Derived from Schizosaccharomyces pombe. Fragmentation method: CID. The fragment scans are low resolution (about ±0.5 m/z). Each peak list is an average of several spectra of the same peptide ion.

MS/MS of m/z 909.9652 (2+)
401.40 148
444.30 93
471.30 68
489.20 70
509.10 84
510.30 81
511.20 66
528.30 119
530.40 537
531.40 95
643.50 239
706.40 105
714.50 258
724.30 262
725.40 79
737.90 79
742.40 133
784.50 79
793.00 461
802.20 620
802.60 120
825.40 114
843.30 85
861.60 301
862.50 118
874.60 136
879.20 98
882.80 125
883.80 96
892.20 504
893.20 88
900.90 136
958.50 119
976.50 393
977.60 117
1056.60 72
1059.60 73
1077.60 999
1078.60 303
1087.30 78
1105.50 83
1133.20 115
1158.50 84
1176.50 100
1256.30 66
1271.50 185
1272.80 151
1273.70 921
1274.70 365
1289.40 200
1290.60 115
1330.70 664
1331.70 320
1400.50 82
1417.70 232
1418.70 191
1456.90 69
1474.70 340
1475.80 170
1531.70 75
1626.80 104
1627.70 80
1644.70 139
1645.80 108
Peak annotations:
y3 +LLR	401.40
y4 +E	530.40
y5 +I	643.50
y6 +A	714.50
y7 +F	861.60
y8 +D	976.50
y9 +T	1077.60
y11 +PV	1273.70
y12 +G	1330.70
y13 +S	1417.70
y14 +G	1474.70
y14 2+	737.90
y15 2+ +Q	802.20
b5	489.20
b8 +GPV	742.40
b9 +T	843.30
b10 +D	958.50
b11 +F	1105.50
b13 +AI	1289.40
b15 +EL	1531.70
b16 +L	1644.70
y9-H2O	1059.60
y14-H2O	1456.90
b5-H2O	471.30
b6-H2O	528.30
b8-H2O	724.30
b9-H2O	825.40
b11-H2O	1087.30
b12-H2O	1158.50
b13-H2O	1271.50
b14-H2O	1400.50
b16-H2O	1626.80
b12 or y10	1176.50
p-H2O 2+	900.90
y4 isotope	531.40
y7 isotope	862.50
y8 isotope	977.60
y9 isotope	1078.60
y11 isotope	1274.70
b13 isotope	1290.60
y12 isotope	1331.70
y14 isotope	1475.80
b16-H2O isotope	1627.70
b16 isotope	1645.80
Suggested sequence: SEQGSGPVTDFAIELLR
Match confidence: 99%
Competing matches: none
Modifications: none | Formula: C79H127N21O28